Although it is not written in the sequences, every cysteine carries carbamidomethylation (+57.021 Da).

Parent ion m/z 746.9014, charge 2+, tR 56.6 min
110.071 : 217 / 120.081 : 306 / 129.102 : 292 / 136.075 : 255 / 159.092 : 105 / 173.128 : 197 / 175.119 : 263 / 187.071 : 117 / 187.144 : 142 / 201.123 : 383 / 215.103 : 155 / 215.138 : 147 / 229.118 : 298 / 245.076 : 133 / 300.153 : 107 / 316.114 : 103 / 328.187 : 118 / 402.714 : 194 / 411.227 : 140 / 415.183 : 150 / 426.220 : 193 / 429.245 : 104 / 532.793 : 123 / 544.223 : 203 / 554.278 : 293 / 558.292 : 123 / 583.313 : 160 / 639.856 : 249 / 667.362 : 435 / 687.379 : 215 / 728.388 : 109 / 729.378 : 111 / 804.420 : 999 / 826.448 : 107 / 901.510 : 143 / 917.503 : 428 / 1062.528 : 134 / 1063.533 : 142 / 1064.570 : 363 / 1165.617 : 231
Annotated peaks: [(175.119, "y1"), (426.220, "y3"), (554.278, "y4"), (667.362, "y5"), (804.420, "y6"), (402.714, "y6(2+)"), (917.503, "y7"), (1064.570, "y8"), (532.793, "y8(2+)"), (1165.617, "y9"), (583.313, "y9(2+)"), (639.856, "y10(2+)"), (215.103, "b2"), (328.187, "b3"), (826.448, "b7"), (411.227, "b4-18"), (558.292, "b5-18"), (187.144, "internal LT-28"), (201.123, "internal N[Deamidated]L-28"), (215.138, "internal LT"), (229.118, "internal N[Deamidated]L"), (110.071, "imm. H"), (120.081, "imm. F")]
Best hit: VN[Deamidated]LTFIHLQHNR (very strong)
Molecular formula: C67H105N21O18
Mass error: -4.3 ppm
Intensity explained: 70%
Backbone bonds with an ion: 9 of 11
Taxon: Homo sapiens
Residues the ladder does not order: V1-N2, H10-N11

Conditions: The sample comes from Homo sapiens. The sample: material: lung tissue; clinical group: lung adenocarcinoma tumor; method: nanoLC-MS/MS, Q Exactive Plus, data-dependent, label-free. Fragmentation used: HCD.